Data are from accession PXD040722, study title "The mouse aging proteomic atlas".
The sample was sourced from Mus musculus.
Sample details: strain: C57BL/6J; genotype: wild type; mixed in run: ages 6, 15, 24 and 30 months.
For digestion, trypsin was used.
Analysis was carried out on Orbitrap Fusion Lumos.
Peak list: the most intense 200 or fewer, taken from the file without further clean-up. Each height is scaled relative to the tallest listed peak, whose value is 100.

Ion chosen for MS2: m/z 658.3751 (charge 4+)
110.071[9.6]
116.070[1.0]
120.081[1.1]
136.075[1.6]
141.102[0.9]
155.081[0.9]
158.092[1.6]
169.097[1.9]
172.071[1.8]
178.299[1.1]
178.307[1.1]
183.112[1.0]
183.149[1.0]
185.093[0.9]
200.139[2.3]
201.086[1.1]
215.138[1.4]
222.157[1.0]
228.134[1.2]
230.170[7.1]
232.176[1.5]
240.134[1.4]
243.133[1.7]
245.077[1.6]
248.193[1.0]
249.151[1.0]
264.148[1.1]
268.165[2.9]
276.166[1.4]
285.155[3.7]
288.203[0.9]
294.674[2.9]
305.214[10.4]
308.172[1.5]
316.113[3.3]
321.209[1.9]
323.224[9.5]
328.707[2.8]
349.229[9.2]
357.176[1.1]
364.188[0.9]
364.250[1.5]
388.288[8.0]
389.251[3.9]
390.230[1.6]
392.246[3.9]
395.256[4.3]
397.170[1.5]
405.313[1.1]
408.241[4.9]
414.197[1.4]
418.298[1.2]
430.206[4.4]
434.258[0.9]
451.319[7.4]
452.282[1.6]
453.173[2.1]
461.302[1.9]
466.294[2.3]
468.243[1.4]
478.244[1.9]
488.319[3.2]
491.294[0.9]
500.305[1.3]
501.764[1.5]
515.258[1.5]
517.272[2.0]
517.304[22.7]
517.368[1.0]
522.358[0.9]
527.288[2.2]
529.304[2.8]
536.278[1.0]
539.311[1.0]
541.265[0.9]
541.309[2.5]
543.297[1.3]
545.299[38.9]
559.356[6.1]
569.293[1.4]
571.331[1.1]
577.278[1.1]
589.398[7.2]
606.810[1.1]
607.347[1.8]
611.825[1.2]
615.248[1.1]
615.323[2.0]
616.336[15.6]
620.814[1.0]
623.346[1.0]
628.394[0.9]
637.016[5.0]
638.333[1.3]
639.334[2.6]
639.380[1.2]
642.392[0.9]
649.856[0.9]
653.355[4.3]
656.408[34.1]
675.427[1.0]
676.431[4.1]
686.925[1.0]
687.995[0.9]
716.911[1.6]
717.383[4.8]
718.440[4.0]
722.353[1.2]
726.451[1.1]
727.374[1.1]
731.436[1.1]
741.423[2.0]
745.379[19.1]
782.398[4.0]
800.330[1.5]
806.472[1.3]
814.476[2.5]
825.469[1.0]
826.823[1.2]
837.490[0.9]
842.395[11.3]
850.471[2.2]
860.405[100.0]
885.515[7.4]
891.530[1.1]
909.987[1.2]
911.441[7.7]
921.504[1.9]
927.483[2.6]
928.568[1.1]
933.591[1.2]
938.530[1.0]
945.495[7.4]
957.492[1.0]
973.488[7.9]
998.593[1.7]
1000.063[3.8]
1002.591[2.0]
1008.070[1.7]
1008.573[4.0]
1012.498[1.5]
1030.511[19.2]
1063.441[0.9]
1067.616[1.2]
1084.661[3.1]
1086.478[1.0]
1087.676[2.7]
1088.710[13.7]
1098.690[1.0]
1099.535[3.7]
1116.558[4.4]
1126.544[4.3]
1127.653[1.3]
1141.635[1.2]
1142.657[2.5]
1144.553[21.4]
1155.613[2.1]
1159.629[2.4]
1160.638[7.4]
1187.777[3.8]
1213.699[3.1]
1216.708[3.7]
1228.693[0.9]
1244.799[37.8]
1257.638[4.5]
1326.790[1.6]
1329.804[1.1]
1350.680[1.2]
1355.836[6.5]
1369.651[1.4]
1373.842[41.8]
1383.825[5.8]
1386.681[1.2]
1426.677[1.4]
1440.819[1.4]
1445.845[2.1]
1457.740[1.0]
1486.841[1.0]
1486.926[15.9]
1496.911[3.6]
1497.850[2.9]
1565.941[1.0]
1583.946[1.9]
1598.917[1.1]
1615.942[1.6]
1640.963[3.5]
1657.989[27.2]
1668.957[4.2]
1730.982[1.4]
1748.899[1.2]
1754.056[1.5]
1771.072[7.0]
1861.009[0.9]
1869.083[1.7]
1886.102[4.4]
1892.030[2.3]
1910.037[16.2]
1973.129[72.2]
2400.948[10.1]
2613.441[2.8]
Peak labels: 276.166 y2 +TR | 389.251 y3 +L | 488.319 y4 +V | 559.356 y5 +A | 656.408 y6 +P | 328.707 y6^2+ | 1088.710 y7 +K[TMTpro] | 1187.777 y8 +V | 1244.799 y9 +G | 1373.842 y10 +E | 1486.926 y11 +L | 1657.989 y13 +GN | 1771.072 y14 +L | 1886.102 y15 +D | 1008.070 y16^2+ +E | 392.246 b1 +[TMTpro]-S | 545.299 b2 +H[Oxidation] | 616.336 b3 +A | 745.379 b4 +E | 860.405 b5 +D | 973.488 b6 +L | 1030.511 b7 +G | 1144.553 b8 +N | 1257.638 b9 +L | 1386.681 b10 +E | 722.353 b11^2+ +G | 1228.693 b18^2+ | 158.092 y1-17 | 639.380 y6-17 | 1355.836 y10-18 | 1583.946 y12-17 | 1640.963 y13-17 | 1754.056 y14-17 | 1869.083 y15-17 | 527.288 b2-18 | 264.148 b2-18^2+ | 727.374 b4-18 | 364.188 b4-18^2+ | 842.395 b5-18 | 478.244 b6-18^2+ | 1012.498 b7-18 | 1126.544 b8-18 | 620.814 b9-17^2+ | 1369.651 b10-17 | 1426.677 b11-17 | 364.250 a1 | 517.304 a2 | 717.383 a4 | 945.495 a6 | 1116.558 a8 | 141.102 int. PA-28 | 169.097 int. PA | 172.071 int. GN | 200.139 int. NL-28 | 201.086 int. AE | 215.138 int. LT | 228.134 int. NL | 243.133 int. LE | 245.077 int. ED | 268.165 int. PAV | 285.155 int. LGN | 316.113 int. AED | 357.176 int. NLE | 414.197 int. GNLE | 589.398 int. GVK[TMTpro] | 718.440 int. EGVK[TMTpro] | 110.071 Imm-H | 305.214 tag ion | 1008.573 y16^2+ isotope
Likeliest peptide: [TMTpro]-SH[Oxidation]AEDLGNLEGVK[TMTpro]PAVLTR
P(correct): 60%
Other candidates: other (40%)
Neutral mass: 2629.471 Da